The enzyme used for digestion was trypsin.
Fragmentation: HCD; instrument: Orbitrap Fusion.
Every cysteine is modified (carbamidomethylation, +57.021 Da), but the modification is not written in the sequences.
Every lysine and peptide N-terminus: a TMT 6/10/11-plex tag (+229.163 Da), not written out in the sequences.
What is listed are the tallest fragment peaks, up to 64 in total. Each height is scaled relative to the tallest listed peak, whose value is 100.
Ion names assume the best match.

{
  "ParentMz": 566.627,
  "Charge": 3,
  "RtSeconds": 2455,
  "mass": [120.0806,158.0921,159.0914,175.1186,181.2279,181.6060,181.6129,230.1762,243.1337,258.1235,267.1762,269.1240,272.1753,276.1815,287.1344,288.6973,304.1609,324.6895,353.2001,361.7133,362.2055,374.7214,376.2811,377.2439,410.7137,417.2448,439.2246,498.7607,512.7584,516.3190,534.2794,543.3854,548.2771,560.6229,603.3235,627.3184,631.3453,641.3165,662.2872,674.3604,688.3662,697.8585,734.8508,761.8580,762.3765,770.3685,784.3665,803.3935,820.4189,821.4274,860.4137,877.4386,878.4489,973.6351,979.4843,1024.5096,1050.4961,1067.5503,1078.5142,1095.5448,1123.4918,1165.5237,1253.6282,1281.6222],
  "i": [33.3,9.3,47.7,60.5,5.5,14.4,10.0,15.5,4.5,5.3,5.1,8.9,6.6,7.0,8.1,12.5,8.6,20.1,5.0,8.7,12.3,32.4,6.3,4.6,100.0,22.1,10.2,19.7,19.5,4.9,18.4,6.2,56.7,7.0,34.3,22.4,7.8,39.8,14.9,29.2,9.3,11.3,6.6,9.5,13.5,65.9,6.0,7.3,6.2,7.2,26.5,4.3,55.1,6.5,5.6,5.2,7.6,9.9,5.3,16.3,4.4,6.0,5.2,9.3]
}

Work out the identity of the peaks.
175.12: y1 +R | 304.16: y2 +E | 417.24: y3 +I | 603.32: y4 +W | 674.36: y5 +A | 821.43: y6 +F | 878.45: y7 +G | 1050.50: y9 +GD | 1165.52: y10 +D | 377.24: b1 +F | 267.18: b2++ +R | 324.69: b3++ +D | 353.20: b4++ +G | 820.42: b5 +D | 410.71: b5++ | 877.44: b6 +G | 439.22: b6++ | 1024.51: b7 +F | 512.76: b7++ | 1095.54: b8 +A | 548.28: b8++ | 1281.62: b9 +W | 641.32: b9++ | 697.86: b10++ +I | 762.38: b11++ +E | 158.09: y1-NH3 | 287.13: y2-NH3 | 516.32: b2-NH3 | 631.35: b3-NH3 | 688.37: b4-NH3 | 803.39: b5-NH3 | 860.41: b6-NH3 | 1078.51: b8-NH3 | 1067.55: a8 | 1253.63: a9 | 560.62: precursor-H2O+++ | 243.13: internal IE | 258.12: internal AW | 120.08: imm F | 159.09: imm W

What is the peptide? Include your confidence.
FRDGDGFAWIER (0.99)

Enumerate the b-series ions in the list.
b1, b2, b3, b4, b5, b6, b7, b8, b9, b10 and b11.

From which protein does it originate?
tRNA-modifying protein YgfZ (ygfZ, Q8XD41), residues 76 to 87.

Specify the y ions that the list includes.
y1, y2, y3, y4, y5, y6, y7, y9 and y10.